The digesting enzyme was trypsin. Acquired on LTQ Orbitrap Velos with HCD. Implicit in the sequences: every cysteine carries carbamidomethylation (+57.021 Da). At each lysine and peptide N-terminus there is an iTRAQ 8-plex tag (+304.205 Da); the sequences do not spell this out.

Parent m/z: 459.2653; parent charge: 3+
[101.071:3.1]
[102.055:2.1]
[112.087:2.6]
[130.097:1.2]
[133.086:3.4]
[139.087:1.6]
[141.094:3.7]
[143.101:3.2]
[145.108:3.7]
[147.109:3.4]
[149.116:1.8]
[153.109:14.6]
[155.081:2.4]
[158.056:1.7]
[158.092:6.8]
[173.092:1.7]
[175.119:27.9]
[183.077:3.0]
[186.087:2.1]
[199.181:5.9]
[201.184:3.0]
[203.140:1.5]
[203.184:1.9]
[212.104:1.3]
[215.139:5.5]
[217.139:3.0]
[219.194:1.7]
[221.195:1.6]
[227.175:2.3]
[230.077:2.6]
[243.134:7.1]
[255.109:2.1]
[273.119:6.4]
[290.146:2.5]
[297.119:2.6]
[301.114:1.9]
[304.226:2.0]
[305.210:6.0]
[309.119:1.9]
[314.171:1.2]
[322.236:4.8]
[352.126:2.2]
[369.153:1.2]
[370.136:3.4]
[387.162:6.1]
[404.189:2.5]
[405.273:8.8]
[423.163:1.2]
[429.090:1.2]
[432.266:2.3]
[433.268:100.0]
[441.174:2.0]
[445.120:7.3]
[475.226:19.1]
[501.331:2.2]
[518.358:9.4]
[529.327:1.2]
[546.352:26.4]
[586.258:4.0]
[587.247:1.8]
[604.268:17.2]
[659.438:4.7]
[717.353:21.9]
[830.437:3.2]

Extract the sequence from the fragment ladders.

Neutral mass 1374.774 Da (precursor m/z 459.2653, 3+).

In the y series, reading runs from the C-terminus and begins at water plus a proton (19.018):
y1 175.119: +156.101 = R
y2 290.146: +115.027 = D
y3 404.189: +114.043 = N
y4 475.226: +71.037 = A
y5 604.268: +129.042 = E
y6 717.353: +113.085 = L/I
y7 830.437: +113.084 = L/I
Between the last y ion and the whole peptide (MH+): 545.34 = a gap that could be L/I + Q, after taking off the terminal +304.21

b series | from N-terminus | start H+ (1.007):
b1 433.268: +432.261 = Q with the terminal +304.21
b2 546.352: +113.084 = L/I
b3 659.438: +113.086 = L/I

QIIIEANDR matches; calculated mass 1374.777 Da. The steps do not tell L from I, so the letters chosen there are not shown by the ladders.

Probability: 0.99
Fragment assignments: 433.268 -> b1; 175.119 -> y1; 546.352 -> b2; 717.353 -> y6; 475.226 -> y4; 604.268 -> y5; 518.358 -> a2; 405.273 -> a1; 243.134 -> internal-IE; 158.092 -> y1-NH3; 273.119 -> y2-NH3; 387.162 -> y3-NH3; 305.210 -> intact tag; 199.181 -> internal-II-CO; 215.139 -> internal-IE-CO; 659.438 -> b3; 586.258 -> y5-H2O; 830.437 -> y7; 101.071 -> immonium Q; 112.087 -> immonium R-NH3; 230.077 -> internal-ND; 290.146 -> y2; 404.189 -> y3; 227.175 -> internal-II; 102.055 -> immonium E; 186.087 -> internal-AN; 301.114 -> internal-AND; 587.247 -> y5-NH3; 529.327 -> b2-NH3; 314.171 -> internal-IEA